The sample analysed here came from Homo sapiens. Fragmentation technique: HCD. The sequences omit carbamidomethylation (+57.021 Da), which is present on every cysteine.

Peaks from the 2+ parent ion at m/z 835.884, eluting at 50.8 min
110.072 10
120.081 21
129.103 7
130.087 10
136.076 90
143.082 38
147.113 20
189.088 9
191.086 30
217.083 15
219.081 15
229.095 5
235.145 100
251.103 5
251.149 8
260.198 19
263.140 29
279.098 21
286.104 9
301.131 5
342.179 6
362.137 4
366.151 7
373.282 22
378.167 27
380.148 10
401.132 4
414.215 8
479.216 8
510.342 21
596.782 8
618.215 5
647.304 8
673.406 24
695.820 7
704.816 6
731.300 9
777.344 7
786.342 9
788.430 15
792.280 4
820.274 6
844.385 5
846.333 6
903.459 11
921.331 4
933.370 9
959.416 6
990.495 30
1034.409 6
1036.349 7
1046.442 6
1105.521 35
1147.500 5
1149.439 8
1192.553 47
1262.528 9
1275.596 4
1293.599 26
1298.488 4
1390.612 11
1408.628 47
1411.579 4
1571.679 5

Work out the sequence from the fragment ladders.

Precursor m/z = 835.884, charge = 2+, neutral mass = 1669.753 Da.

y series, C-terminal end first, starting from the mass of water plus a proton (19.018):
y1 147.113: +128.095 = K
y2 260.198: +113.085 = L/I
y3 373.282: +113.084 = L/I
y4 510.342: +137.060 = H
y5 673.406: +163.064 = Y
y6 788.430: +115.024 = D
y7 903.459: +115.029 = D
y8 990.495: +87.036 = S
y9 1105.521: +115.026 = D
y10 1192.553: +87.032 = S
y11 1293.599: +101.046 = T
y12 1408.628: +115.029 = D
y13 1571.679: +163.051 = Y
The last y ion falls 99.08 short of MH+, which corresponds to V

For the b series, read from the N-terminus and start from a proton (1.007):
b2 263.140: +262.133 = a gap that may be V + Y (this step gives no order)
b3 378.167: +115.027 = D
b4 479.216: +101.049 = T
b? 1298.488: +819.272 = a gap that this step does not resolve
b? 1411.579: +113.091 = L/I
Mass difference, last b ion to MH+ minus H2O: 241.17 = a gap that may be K + L/I (this step gives no order)

So the match is VYDTSDSDDYHLLK, and its mass works out to 1669.747 Da. Telling L from I takes more than these masses.

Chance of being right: 0.99
Labelled peaks: 147.113 -> y1, 260.198 -> y2, 373.282 -> y3, 510.342 -> y4, 673.406 -> y5, 788.430 -> y6, 903.459 -> y7, 990.495 -> y8, 1105.521 -> y9, 1192.553 -> y10, 596.782 -> y10²⁺, 1293.599 -> y11, 647.304 -> y11²⁺, 1408.628 -> y12, 704.816 -> y12²⁺, 1571.679 -> y13, 786.342 -> y13²⁺, 263.140 -> b2, 378.167 -> b3, 479.216 -> b4, 1298.488 -> b11, 1411.579 -> b12, 129.103 -> y1-H2O, 130.087 -> y1-NH3, 1275.596 -> y11-H2O, 1390.612 -> y12-H2O, 777.344 -> y13-H2O²⁺, 235.145 -> a2, 189.088 -> internal TS, 217.083 -> internal DT, 251.103 -> internal YD-CO, 279.098 -> internal YD, 301.131 -> internal YH, 362.137 -> internal YDT-H2O, 380.148 -> internal YDT, 414.215 -> internal YHL, 110.072 -> immonium H, 136.076 -> immonium Y